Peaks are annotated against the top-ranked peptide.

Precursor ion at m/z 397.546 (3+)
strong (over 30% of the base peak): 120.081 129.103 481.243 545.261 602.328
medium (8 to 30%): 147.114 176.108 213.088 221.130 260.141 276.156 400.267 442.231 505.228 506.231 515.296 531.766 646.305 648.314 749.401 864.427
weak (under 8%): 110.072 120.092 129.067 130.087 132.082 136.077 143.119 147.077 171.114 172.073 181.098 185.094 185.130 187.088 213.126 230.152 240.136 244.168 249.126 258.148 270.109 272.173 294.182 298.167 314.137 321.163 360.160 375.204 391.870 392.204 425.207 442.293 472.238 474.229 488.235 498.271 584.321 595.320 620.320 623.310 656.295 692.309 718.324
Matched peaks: y1 (147.114) | y2 (244.168) | y3 (400.267) | y4 (515.296) | y4^2+ (258.148) | y5 (602.328) | y6 (749.401) | y6^2+ (375.204) | y7 (864.427) | y8^2+ (481.243) | y8^3+ (321.163) | y9^2+ (531.766) | b2 (230.152) | b4 (442.231) | b8^2+ (474.229) | y1-H2O (129.103) | y1-NH3 (130.087) | y4-NH3 (498.271) | y5-H2O (584.321) | y8-H2O^2+ (472.238) | b2-NH3 (213.126) | b4-NH3 (425.207) | parent-NH3^3+ (391.870) | int PD-CO (185.094) | int PD (213.088) | int TPD (314.137) | int PDF (360.160) | int PDFSDR (718.324) | imm. F (120.081) | parent-NH3^3+ isotope (392.204)
Sequence: KTPDFSDRPK, 99%
Elemental formula: C52H83N15O17
Intensity explained: 63%
Cleavages seen: 9 of 9

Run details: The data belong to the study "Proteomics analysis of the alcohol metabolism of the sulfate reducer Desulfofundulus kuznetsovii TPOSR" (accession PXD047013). The analysed material came from Desulfofundulus sp. TPOSR. Conditions of this sample: strain: TPOSR (DSM 110707); genome: GCF_011393055.1; material: cells; time: mid-exponential phase. The digest was prepared with trypsin. These are HCD spectra acquired on Orbitrap Exploris 480.